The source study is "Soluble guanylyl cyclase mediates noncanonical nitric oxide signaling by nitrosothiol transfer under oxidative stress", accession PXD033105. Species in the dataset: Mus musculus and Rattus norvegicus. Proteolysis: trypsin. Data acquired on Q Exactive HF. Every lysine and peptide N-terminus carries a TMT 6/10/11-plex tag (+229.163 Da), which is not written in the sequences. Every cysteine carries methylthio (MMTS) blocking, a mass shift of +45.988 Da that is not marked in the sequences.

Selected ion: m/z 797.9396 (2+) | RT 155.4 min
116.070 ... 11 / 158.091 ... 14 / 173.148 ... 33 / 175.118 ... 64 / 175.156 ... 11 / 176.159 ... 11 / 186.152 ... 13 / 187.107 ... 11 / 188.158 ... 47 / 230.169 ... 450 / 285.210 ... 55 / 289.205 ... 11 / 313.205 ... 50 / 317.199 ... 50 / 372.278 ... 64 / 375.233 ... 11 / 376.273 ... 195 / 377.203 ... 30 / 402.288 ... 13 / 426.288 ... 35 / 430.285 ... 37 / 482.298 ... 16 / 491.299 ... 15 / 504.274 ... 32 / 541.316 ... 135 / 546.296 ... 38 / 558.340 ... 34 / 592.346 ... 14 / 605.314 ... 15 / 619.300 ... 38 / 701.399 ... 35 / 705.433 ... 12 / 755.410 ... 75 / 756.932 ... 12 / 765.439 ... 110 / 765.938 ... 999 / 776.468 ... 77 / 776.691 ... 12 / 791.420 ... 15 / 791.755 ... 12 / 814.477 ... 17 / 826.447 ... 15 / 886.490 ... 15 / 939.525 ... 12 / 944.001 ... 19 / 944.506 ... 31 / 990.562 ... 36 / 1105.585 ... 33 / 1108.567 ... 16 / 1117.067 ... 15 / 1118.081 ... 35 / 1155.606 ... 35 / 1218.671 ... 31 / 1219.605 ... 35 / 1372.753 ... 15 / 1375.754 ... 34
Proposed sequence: M[+15.9949]IDVDALTDK, probability 0.90
PTMs: oxidation on M1
Monoisotopic mass: 1593.8690 Da
Precursor mass error: -2.7 ppm
Explained intensity: 68%
Backbone bonds with an ion: 8 of 9
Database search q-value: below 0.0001
Protein: Xaa-Pro aminopeptidase 1 (Xpnpep1, O54975)
Position in protein: 571-580
Taxon: Rattus norvegicus
Peak labels:
230.169: cleaved tag
376.273: y1
377.203: b1
426.288: b2-CH4SO
491.299: y2
541.316: b3-CH4SO
592.346: y3
605.314: b3
705.433: y4
755.410: b5-CH4SO
765.938: p-CH4SO^2
776.468: y5
826.447: b6-CH4SO
939.525: b7-CH4SO
990.562: y7
1105.585: y8
1155.606: b9-CH4SO
1218.671: y9
1219.605: b9